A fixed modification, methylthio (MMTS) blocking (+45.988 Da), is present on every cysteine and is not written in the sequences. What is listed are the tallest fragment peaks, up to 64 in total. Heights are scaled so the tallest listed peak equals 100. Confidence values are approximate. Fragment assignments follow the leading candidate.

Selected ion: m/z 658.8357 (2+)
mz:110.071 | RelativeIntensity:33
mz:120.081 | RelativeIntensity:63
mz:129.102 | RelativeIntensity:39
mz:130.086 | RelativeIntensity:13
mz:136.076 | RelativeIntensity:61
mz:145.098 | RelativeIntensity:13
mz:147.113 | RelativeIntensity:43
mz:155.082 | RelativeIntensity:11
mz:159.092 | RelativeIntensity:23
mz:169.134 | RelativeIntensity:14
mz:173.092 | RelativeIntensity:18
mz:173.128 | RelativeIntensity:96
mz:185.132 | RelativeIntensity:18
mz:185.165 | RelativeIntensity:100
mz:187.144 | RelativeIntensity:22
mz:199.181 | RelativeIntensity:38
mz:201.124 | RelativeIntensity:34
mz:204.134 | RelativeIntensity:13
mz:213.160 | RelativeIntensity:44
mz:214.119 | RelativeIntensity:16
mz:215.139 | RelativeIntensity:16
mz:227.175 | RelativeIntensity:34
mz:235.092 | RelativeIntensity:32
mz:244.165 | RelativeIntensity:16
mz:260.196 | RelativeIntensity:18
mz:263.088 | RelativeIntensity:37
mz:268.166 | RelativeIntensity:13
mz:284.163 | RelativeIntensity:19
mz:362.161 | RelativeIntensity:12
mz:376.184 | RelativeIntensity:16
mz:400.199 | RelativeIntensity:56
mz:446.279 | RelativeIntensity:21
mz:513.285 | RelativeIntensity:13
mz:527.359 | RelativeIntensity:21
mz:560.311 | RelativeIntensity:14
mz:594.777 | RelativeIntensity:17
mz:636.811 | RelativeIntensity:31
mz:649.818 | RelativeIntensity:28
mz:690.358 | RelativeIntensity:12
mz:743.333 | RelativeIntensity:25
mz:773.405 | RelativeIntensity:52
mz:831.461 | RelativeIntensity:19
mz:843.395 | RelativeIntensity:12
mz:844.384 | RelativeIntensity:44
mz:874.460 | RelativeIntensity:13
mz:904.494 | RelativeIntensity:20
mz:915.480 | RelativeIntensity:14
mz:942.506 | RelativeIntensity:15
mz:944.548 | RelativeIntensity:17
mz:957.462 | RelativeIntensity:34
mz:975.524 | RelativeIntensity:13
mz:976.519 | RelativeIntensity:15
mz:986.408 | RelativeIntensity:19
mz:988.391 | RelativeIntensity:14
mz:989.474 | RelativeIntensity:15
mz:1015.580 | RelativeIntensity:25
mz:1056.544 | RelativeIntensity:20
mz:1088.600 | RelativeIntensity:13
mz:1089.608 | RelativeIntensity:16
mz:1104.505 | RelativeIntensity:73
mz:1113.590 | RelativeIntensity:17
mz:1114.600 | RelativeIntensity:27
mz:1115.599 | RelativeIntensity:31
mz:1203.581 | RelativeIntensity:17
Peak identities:
129.102: y(1)-H2O
130.086: y(1)-NH3
147.113: y(1)
185.165: a(2)
204.134: y(2)
213.160: b(2)
527.359: y(5)
773.405: y(7)
874.460: y(8)
989.474: y(9)
1104.505: y(10)
1203.581: y(11)
Assignment: IVDDTPCPLLGK - very strong, 99%
Modifications: only the fixed ones | Molecular formula: C57H97N13O18S2 | Precursor error: +4.0 ppm | Cleavages seen: 8 of 11 | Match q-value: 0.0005 | From protein: Choline transporter-like protein 2 (Slc44a2, B4F795) | Position in protein: 395-406 | Measured neutral mass: 1315.657 Da

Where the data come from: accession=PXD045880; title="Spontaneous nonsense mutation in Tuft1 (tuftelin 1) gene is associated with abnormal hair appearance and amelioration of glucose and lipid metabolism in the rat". Species sampled: Rattus norvegicus. Sample details: strain: BXH6 recombinant inbred; material: liver; genotype: Tuft1 nonsense mutant. Proteins were proteolysed with trypsin. Spectra from Orbitrap Exploris 480, fragmentation method HCD.